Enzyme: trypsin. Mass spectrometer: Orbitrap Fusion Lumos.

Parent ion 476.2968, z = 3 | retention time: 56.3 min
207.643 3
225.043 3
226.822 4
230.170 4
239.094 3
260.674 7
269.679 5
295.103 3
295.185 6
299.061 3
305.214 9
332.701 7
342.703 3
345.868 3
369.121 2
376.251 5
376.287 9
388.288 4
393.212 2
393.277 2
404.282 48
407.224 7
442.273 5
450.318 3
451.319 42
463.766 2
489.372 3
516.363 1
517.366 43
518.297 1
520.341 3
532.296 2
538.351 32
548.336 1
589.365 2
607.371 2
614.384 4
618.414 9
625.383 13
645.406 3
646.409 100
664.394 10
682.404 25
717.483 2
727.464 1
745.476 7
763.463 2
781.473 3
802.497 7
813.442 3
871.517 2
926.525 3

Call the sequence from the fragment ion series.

Neutral precursor mass: 1425.869 Da, from m/z 476.2968 at charge 3+.

y series, read from the C-terminus, starting from water plus a proton (19.018):
y1 451.319: +432.301 = K(+304.21)
y2 538.351: +87.032 = S
y3 625.383: +87.032 = S
y4 682.404: +57.021 = G
y5 781.473: +99.069 = V
Difference between MH+ and the last y ion: 645.40 = residues not identified by this step

From a start of one proton (1.007), the b ions read from the N-terminal end:
b1 404.282: +403.275 = V with the terminal +304.21
b2 517.366: +113.084 = L/I
b3 646.409: +129.043 = E
b4 745.476: +99.067 = V
b5 802.497: +57.021 = G
From the last b ion up to MH+ less water: 606.37 = residues not identified by this step

The matched sequence, [+304.2071]-VIEVGSSK[+304.2071], has a theoretical mass of 1425.869 Da. The steps do not tell L from I, so the letters chosen there are not shown by the ladders.

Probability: 99%
Labelled peaks: y1 (451.32), y2 (538.35), y2(2+) (269.68), y3 (625.38), y4 (682.40), y5 (781.47), b1 (404.28), b2 (517.37), b3 (646.41), b4 (745.48), b5 (802.50), y2-H2O (520.34), y2-H2O(2+) (260.67), y3-H2O (607.37), y4-H2O (664.39), y4-H2O(2+) (332.70), y5-H2O (763.46), b4-H2O (727.46), b6-H2O (871.52), a1 (376.29), a2 (489.37), a3 (618.41), a4 (717.48), intact tag (305.21)